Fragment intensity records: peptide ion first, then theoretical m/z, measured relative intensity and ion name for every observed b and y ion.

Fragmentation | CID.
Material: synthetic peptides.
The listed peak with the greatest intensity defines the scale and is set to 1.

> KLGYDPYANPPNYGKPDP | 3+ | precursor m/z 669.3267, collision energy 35
231.10   0.028 = y2+
242.19   0.010 = b2+
257.14   0.004 = y5++
289.15   0.006 = b5++
299.21   0.026 = b3+
328.15   0.042 = y3+
395.69   0.013 = y7++
419.21   0.020 = b7++
444.22   0.104 = y8++
454.73   0.046 = b8++
456.25   0.051 = y4+
462.27   0.044 = b4+
492.74   1.000 = y9++
511.75   0.073 = b9++
513.27   0.063 = y5+
549.76   0.137 = y10++
560.28   0.189 = b10++
577.30   0.103 = b5+
585.28   0.096 = y11++
608.80   0.115 = b11++
666.81   0.001 = y12++
674.35   0.018 = b6+
676.33   0.043 = y6+
715.34   0.072 = y13++
747.36   0.138 = b13++
772.85   0.073 = y14++
775.87   0.097 = b14++
790.37   0.084 = y7+
837.41   0.144 = b7+
839.91   0.127 = b15++
854.39   0.060 = y15++
882.90   0.075 = y16++
887.43   0.175 = y8+
888.44   0.138 = b16++
908.45   0.132 = b8+
939.44   0.087 = y17++
945.95   0.196 = b17++
984.48   0.094 = y9+
1022.49   0.343 = b9+
1098.52   0.030 = y10+
1119.55   0.019 = b10+
1169.56   0.009 = y11+
1216.60   0.005 = b11+

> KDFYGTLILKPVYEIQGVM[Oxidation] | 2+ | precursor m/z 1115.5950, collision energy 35
322.14   0.006 = y3+
391.20   0.011 = b3+
450.20   0.073 = y4+
526.29   0.006 = b9++
554.26   0.024 = b4+
563.29   0.047 = y5+
590.31   0.003 = y10++
590.34   0.003 = b10++
611.28   0.015 = b5+
688.40   0.004 = b12++
692.33   0.018 = y6+
703.39   0.004 = y12++
712.33   0.047 = b6+
810.46   0.019 = y14++
825.41   0.190 = b7+
834.46   0.025 = b14++
855.39   0.051 = y7+
891.00   0.025 = b15++
920.50   0.094 = y16++
938.50   0.331 = b8+
955.03   0.111 = b16++
983.54   0.124 = b17++
994.03   0.020 = y17++
1033.07   1.000 = b18++
1051.51   0.908 = y9+
1051.55   0.908 = y18++
1051.58   0.908 = b9+
1179.61   0.710 = y10+
1179.68   0.710 = b10+
1276.73   0.013 = b11+
1292.69   0.180 = y11+
1375.80   0.104 = b12+
1405.78   0.100 = y12+
1518.86   0.034 = y13+
1538.86   0.065 = b13+
1619.91   0.011 = y14+
1667.90   0.088 = b14+
1676.93   0.027 = y15+
1780.99   0.140 = b15+
1839.99   0.010 = y16+
1909.05   0.047 = b16+
1966.07   0.011 = b17+
1987.06   0.006 = y17+

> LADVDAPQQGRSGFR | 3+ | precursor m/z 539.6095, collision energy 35
175.12   0.001 = y1+
185.13   0.084 = b2+
190.11   0.001 = y3++
300.16   0.139 = b3+
311.67   0.001 = y5++
322.19   0.001 = y2+
340.19   0.007 = y6++
379.21   0.001 = y3+
399.22   0.089 = b4+
404.21   0.007 = y7++
466.24   0.003 = y4+
468.24   0.013 = y8++
514.25   0.061 = b5+
516.77   0.309 = y9++
552.29   0.223 = y10++
576.29   0.002 = b11++
585.29   0.049 = b6+
609.80   1.000 = y11++
622.34   0.001 = y5+
648.32   0.002 = b13++
659.34   0.163 = y12++
679.36   0.002 = y6+
682.34   0.003 = b7+
716.85   0.873 = y13++
721.85   0.002 = b14++
752.37   0.117 = y14++
810.40   0.004 = b8+
935.48   0.001 = y8+
938.46   0.002 = b9+
995.48   0.001 = b10+
1032.53   0.001 = y9+
1151.58   0.001 = b11+
1218.60   0.001 = y11+

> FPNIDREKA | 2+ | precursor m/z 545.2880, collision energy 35
218.15   0.034 = y2+
245.13   0.073 = b2+
252.15   0.001 = y4++
347.19   0.009 = y3+
359.17   0.039 = b3+
366.21   0.009 = y6++
372.20   0.005 = b6++
423.23   0.176 = y7++
436.72   0.046 = b7++
471.75   1.000 = y8++
500.76   0.925 = b8++
503.29   0.178 = y4+
587.28   0.103 = b5+
618.32   0.184 = y5+
731.40   0.114 = y6+
743.38   0.027 = b6+
845.45   0.245 = y7+
872.43   0.073 = b7+
942.50   0.028 = y8+
1000.52   0.006 = b8+